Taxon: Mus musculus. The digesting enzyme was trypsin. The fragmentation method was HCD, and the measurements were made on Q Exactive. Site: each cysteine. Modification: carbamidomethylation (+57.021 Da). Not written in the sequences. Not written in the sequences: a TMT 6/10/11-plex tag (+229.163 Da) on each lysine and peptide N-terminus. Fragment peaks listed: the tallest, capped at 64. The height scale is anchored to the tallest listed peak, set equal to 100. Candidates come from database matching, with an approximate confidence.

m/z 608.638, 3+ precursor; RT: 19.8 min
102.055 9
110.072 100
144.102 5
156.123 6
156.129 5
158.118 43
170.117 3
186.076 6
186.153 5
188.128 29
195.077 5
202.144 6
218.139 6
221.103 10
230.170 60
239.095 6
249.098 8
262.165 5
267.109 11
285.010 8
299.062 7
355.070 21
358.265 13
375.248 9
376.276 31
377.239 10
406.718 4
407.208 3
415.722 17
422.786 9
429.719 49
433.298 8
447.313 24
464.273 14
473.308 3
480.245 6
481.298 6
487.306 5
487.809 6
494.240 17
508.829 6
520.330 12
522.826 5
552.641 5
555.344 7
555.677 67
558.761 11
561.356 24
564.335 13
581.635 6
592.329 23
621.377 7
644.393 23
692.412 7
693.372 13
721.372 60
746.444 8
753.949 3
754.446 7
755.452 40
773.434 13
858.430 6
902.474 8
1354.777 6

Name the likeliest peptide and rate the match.
1. FSQEHEEM[+15.9949]NAK	high, 99%

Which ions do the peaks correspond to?
imm E (102.055), imm H (110.072), tag ion (230.170), y1-H2O (358.265), y1 (376.276), b1 (377.239), b5 2+ (429.719), y2 (447.313), b2 (464.273), b6 2+ (494.240), b7 2+ (558.761), y3 (561.356), a3 (564.335), b3 (592.329), y4-CH4SO (644.393), a4 (693.372), b4 (721.372), y5-CH4SO (773.434), b5 (858.430), y6-CH4SO (902.474)

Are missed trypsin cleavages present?
It has none.